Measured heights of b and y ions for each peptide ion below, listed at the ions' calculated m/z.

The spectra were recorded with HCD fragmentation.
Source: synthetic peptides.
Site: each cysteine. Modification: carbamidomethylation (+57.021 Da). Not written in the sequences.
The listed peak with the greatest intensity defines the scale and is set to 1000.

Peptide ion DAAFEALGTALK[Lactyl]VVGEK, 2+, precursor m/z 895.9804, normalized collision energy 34
147.113	174 y1
187.071	526 b2
258.108	818 b3
276.155	43 y2
333.177	448 y3
405.177	165 b4
432.245	431 y4
531.314	351 y5
534.219	196 b5
605.257	218 b6
680.361	59 b13(2+)
718.341	61 b7
731.430	285 y6
844.514	231 y7
915.551	222 y8
1016.599	208 y9
1073.620	1000 y10
1186.704	344 y11
1257.741	353 y12
1386.784	197 y13
1533.852	30 y14

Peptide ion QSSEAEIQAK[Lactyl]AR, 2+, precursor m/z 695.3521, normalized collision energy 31
175.119	341 y1
216.098	334 b2
246.156	336 y2
303.130	72 b3
379.730	23 y6(2+)
432.173	72 b4
444.251	31 y7(2+)
446.272	296 y3
503.210	71 b5
517.309	589 y4
631.323	48 y11(2+)
632.252	52 b6
645.368	1000 y5
745.336	40 b7
758.452	982 y6
873.395	16 b8
887.495	846 y7
944.432	13 b9
958.532	819 y8
1087.574	240 y9
1174.606	513 y10
1261.638	139 y11

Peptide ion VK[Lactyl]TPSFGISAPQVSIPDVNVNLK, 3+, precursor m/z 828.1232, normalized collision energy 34
147.113	184 y1
201.123	383 b3(2+)
260.197	55 y2
294.179	78 y5(2+)
300.192	230 b2
374.240	91 y3
395.211	88 b7(2+)
401.239	274 b3
449.753	96 y8(2+)
587.351	90 y5
686.420	170 y6
732.393	96 b6
789.414	156 b7
801.446	85 y7
898.499	1000 y8
1011.583	56 y9
1060.567	95 b10
1098.615	276 y10
1197.684	93 y11
1422.795	96 y13

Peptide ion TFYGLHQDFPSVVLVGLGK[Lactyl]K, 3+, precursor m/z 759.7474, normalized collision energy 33
147.113	155 y1
249.123	167 b2
347.229	202 y2
404.250	387 y3
517.334	175 y4
574.356	1000 y5
603.783	35 b10(2+)
647.299	55 b11(2+)
673.424	751 y6
696.833	61 b12(2+)
719.351	84 b6
746.367	39 b13(2+)
786.508	619 y7
847.410	56 b7
885.577	395 y8
962.437	246 b8
984.645	51 y9
1071.677	120 y10
1109.505	557 b9
1168.730	112 y11
1293.590	117 b11
1392.658	178 b12
1491.727	84 b13